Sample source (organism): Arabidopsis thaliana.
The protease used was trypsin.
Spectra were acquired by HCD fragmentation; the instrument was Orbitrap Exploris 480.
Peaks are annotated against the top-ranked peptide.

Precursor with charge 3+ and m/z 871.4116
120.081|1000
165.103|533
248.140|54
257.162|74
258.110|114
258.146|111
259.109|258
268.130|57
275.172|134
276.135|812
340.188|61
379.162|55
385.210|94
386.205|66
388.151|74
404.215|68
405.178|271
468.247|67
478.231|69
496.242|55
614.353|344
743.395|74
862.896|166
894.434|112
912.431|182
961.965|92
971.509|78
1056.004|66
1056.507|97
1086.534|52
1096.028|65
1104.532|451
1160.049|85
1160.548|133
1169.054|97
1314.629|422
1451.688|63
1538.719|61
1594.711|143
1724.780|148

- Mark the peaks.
  y2	275.172
y3	404.215
y5	614.353
y6	743.395
y8	971.509
y9	1086.534
y11	1314.629
y12	1451.688
y13	1538.719
y15	1724.780
y15^2	862.896
y16^2	912.431
y17^2	961.965
y19^2	1056.004
y20^2	1104.532
y21^2	1169.054
b2	276.135
b3	405.178
y2-H2O	257.162
y2-NH3	258.146
y3-H2O	386.205
y20-NH3^2	1096.028
y21-H2O^2	1160.049
b2-NH3	259.109
b3-NH3	388.151
b10-H2O	1056.507
a2	248.140
int. QE	258.110
int. EPL	340.188
int. PSTV	385.210
int. PLEQ	468.247
imm(F)	120.081
y21-H2O^2 M+1	1160.548

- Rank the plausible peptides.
  FQEPSTVVGESHPMDVEEPLEQK (confidence 0.99)

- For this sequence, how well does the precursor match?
  The calculated m/z is 871.4110, so the error is +0.7 ppm.

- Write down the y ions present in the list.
  y2, y3, y5, y6, y8, y9, y11, y12, y13, y15, y16, y17, y19, y20 and y21.

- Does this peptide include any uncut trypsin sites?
  None.

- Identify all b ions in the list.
  b2 and b3.